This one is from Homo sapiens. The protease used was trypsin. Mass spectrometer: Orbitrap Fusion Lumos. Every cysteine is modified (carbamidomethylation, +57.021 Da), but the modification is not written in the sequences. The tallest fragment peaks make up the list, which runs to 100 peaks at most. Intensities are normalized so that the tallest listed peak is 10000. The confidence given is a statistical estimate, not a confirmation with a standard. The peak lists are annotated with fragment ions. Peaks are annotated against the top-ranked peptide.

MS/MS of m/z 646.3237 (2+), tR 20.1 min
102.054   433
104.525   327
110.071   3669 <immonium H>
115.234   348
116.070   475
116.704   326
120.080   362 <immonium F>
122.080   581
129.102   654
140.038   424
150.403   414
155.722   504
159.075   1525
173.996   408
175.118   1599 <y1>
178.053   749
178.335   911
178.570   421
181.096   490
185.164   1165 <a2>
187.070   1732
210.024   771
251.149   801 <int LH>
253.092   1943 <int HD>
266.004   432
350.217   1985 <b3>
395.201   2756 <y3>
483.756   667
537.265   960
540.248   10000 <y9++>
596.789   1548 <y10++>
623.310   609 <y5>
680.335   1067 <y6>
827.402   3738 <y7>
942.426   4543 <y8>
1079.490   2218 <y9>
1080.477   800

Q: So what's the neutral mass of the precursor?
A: 1290.633 Da. Working: subtract the proton mass 1.00728 from the m/z, then multiply by 2.

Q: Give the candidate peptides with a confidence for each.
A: VLHDFGLDGYR
Estimated confidence: confident, 99%

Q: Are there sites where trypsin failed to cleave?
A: None present.

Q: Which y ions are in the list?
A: y1, y3, y5, y6, y7, y8, y9 and y10.